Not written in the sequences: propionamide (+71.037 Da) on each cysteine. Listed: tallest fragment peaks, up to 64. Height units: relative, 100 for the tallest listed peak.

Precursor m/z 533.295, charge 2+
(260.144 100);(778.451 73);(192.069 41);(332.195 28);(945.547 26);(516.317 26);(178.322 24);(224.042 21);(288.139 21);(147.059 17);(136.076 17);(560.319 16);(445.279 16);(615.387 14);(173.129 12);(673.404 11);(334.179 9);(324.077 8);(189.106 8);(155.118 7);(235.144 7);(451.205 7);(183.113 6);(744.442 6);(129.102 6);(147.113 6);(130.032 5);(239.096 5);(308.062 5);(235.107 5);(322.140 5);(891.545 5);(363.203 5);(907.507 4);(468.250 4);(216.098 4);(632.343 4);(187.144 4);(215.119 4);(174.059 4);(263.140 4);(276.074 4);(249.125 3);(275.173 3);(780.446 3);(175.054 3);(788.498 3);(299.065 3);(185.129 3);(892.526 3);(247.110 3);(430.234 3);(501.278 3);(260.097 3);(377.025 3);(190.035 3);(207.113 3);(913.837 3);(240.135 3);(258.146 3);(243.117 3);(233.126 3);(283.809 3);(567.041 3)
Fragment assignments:
* 129.10 = y(1)-H2O
* 136.08 = Imm-Y
* 147.06 = a(1)
* 147.11 = y(1)
* 185.13 = internal AI
* 235.14 = internal YV-CO
* 258.15 = y(2)-NH3
* 260.14 = a(2)
* 263.14 = internal YV
* 275.17 = y(2)
* 288.14 = b(2)
* 332.20 = y(3)
* 334.18 = internal YVA
* 445.28 = y(4)
* 451.21 = b(3)
* 516.32 = y(5)
* 615.39 = y(6)
* 778.45 = y(7)
Putative peptide: CIYVAIGQK (99%)
Mods: only the fixed ones; Molecular formula: C48H80N12O13S; Theoretical neutral mass: 1064.5689 Da; Explained intensity: 54%; Bonds covered: 7 of 8; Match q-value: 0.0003; Residues whose order the peaks leave open: C1-I2
Further peaks fit a co-eluting peptide: SAYALGASLGR, charge 2, m/z 533.29; its peaks: b(3) 322.14, y(6) 560.32, y(7) 673.40, y(8) 744.44, y(9) 907.51

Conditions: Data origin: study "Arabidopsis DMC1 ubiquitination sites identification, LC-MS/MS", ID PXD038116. The study asks how the meiotic recombinase DMC1 of Arabidopsis is ubiquitinated and degraded. Recombinant DMC1 expressed in and purified from E. coli was ubiquitinated in vitro and analysed by LC-MS/MS to map ubiquitinated lysines. The sample: organism: Arabidopsis thaliana; material: recombinant DMC1 protein purified from Escherichia coli; treatment: in vitro ubiquitination assay. Cleaved with trypsin. Data acquired on Orbitrap Fusion Lumos.